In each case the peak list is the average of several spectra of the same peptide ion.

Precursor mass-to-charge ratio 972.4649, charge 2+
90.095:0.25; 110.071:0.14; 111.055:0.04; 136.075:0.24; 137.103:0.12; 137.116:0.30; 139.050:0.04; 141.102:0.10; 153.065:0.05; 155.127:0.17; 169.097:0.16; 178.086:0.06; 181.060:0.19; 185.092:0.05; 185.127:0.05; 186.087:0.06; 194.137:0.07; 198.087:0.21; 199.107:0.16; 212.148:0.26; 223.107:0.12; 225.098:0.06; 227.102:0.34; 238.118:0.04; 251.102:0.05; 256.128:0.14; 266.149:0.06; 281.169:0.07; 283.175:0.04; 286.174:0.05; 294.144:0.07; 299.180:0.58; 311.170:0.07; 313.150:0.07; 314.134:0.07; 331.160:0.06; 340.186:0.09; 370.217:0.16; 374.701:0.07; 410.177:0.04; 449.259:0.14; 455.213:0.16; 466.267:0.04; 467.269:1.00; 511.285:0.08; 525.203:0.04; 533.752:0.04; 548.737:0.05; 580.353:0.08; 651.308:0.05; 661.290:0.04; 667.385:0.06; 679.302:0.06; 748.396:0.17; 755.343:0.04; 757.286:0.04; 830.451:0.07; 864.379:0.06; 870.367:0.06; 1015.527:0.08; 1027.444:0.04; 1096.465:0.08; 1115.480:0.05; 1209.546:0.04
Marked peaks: y1 at 155.127, y2 at 212.148, y3 at 299.180, y4 at 370.217, y5 at 467.269, y6 at 580.353, y7 at 667.385, y8 at 830.451, y10 at 1015.527, b2 at 251.102, y1-H2O at 137.116, y2-H2O at 194.137, y3-H2O at 281.169, y5-H2O at 449.259, b10-H2O at 1096.465, b10-H2O++ at 548.737, a2 at 223.107, internal PA-CO at 141.102, internal PA at 169.097, internal SP at 185.092, internal GQ at 186.087, internal PE-CO at 199.107, internal SH at 225.098, internal PE at 227.102, internal PAS-H2O at 238.118, internal PAS at 256.128, internal PASG at 313.150, internal SPE at 314.134, internal PEL at 340.186, internal SHGQ at 410.177, internal PELD at 455.213, internal PELDSH at 679.302, imm H at 110.071, imm Y at 136.075
Suggested sequence: YSPELDSHGQYSLPASGK(+8) (almost certain, 99%)
Theoretical neutral mass: 1942.9152 Da
Explained intensity: 71%
Bonds covered: 10 of 17
Protein: Inhibitor of g-type lysozyme (pliG, P76002)
Taxon: Escherichia coli
Order taken from the database: Y1-S2, P3-H8, G9-Q10

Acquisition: The analysed material came from Escherichia coli. Tandem mass spectra were obtained by HCD.